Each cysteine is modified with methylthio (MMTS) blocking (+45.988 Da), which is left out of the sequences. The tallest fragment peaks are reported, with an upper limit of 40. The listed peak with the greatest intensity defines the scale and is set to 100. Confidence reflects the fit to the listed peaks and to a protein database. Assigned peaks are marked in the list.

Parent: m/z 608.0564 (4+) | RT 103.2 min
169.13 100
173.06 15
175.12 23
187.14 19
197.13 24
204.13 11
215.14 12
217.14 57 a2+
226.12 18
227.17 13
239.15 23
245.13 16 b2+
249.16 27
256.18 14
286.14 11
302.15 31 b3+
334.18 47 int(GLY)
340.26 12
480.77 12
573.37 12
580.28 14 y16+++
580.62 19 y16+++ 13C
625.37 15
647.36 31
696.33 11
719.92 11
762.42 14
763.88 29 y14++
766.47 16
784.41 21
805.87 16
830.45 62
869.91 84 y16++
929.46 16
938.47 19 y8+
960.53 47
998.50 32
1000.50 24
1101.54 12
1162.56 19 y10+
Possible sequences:
1) LMGLYLPDGGHLSHGYATENRK (90%)
Molecular formula: C107H165N31O32S
Mass error: +0.3 ppm
Share of listed intensity explained: 33%
Source protein: Serine hydroxymethyltransferase, cytosolic (SHM2, P37291)
Position in protein: 129-150
Protein's organism: Saccharomyces cerevisiae
Order not shown by the fragments: L1-M2, L4-L6, P7-D8, G9-L12, S13-H14, G15-K22

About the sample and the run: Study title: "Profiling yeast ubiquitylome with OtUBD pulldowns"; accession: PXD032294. Sample organism: Saccharomyces cerevisiae. Digestion of the proteins employed trypsin. Instrument used: Q Exactive.